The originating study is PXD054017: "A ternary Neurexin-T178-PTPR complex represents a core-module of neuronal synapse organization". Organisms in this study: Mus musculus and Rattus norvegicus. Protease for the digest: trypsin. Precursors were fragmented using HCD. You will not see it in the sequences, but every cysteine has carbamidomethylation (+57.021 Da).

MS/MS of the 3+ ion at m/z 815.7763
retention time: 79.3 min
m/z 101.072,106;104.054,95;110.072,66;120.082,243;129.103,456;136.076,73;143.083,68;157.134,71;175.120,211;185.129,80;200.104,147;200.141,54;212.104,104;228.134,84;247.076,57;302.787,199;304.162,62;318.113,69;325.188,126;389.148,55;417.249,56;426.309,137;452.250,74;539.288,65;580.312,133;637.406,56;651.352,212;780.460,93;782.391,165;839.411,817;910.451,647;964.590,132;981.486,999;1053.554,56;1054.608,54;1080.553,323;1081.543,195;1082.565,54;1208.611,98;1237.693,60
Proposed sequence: ALKLPNLVDMAAQVAAGMAYIER
Confidence: 99%
Alternatives: none close
PTMs: none
Theoretical neutral mass: 2444.2920 Da
Error: +6.2 ppm
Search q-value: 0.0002
Residues whose order the peaks leave open: A1-L2, K3-L4, P5-N6, L7-D9, M10-A12
Peak identities:
101.072,imm(Q)
104.054,imm(M)
136.076,imm(Y)
143.083,int AA
157.134,a2
175.120,y1
185.129,b2
200.104,int AQ
200.141,int NL-CO
212.104,int PN
228.134,int NL
247.076,int DM
304.162,y2
318.113,int DMA
325.188,int LPN
389.148,int DMAA
417.249,y3
426.309,b4
539.288,int PNLVD
580.312,y4
637.406,b6
651.352,y5
782.391,y6
839.411,y7
910.451,y8
964.590,b9
981.486,y9
1080.553,y10
1208.611,y11
1237.693,b12